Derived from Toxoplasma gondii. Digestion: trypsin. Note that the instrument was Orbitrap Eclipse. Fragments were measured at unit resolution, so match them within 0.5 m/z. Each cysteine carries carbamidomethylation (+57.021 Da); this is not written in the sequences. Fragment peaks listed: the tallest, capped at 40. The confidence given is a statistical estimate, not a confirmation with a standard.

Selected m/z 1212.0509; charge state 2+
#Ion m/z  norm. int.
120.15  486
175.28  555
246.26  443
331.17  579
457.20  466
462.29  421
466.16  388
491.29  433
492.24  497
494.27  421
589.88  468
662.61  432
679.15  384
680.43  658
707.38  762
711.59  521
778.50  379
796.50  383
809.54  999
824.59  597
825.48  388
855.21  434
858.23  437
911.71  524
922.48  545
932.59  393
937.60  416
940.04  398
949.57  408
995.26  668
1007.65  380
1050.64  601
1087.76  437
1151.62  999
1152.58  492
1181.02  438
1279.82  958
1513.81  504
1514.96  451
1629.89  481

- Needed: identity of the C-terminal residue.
  That is arginine (R).

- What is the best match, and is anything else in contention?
  FGFNSNGADYAQTQLEAFSEAR 99%

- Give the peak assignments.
    175.28 y1+
  246.26 y2+
  462.29 y4+
  466.16 b4+
  680.43 y6+
  707.38 b7-NH3+
  778.50 b8-NH3+
  809.54 y7+
  922.48 y8+
  1050.64 y9+
  1151.62 y10+
  1152.58 y10+ M+1
  1279.82 y11+
  1513.81 y13+
  1514.96 y13+ M+1